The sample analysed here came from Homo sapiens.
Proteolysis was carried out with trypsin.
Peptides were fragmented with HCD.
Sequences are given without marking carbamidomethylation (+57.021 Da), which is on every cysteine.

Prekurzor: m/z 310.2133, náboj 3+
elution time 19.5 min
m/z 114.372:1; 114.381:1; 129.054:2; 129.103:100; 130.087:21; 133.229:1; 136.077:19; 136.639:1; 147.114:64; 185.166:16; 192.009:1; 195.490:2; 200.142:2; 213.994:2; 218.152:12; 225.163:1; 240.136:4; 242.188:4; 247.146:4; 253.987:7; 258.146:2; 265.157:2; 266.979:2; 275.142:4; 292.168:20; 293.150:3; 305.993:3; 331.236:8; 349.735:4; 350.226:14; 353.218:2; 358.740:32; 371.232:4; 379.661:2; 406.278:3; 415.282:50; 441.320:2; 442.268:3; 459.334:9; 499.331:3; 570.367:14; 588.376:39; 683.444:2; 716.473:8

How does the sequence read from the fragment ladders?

The neutral mass is 927.618 Da for the 3+ precursor at m/z 310.2133.

y series, read from the C-terminus, beginning at water plus a proton (19.018):
y1 147.114: +128.096 = K
y2 218.152: +71.038 = A
y3 331.236: +113.084 = L/I
y4 459.334: +128.098 = K
y5 588.376: +129.042 = E
y6 716.473: +128.097 = K
Delta (MH+ - last y): 212.15 = perhaps L/I + V (order unknown)

Putting the steps together: [gap 212.15]KEKLAK. This is not a full sequence. Read L as L or I.

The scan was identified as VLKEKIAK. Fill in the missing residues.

The gap of 212.15 is VL, calculated 212.152.
The whole peptide comes to 927.612 Da, against 927.618 measured.

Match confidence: secure
Ions assigned: 129.10 y1-H2O, 130.09 y1-NH3, 147.11 y1, 185.17 a2, 200.14 y2-H2O, 218.15 y2, 240.14 internal-KE-H2O, 242.19 internal-LK, 258.15 internal-KE, 331.24 y3, 349.74 y6-H2O++, 350.23 y6-NH3++, 353.22 internal-LKE-H2O, 358.74 y6++, 371.23 internal-LKE, 406.28 y7-H2O++, 415.28 y7++, 441.32 y4-H2O, 442.27 internal-EKIA, 459.33 y4, 499.33 internal-LKEK, 570.37 y5-H2O, 588.38 y5, 716.47 y6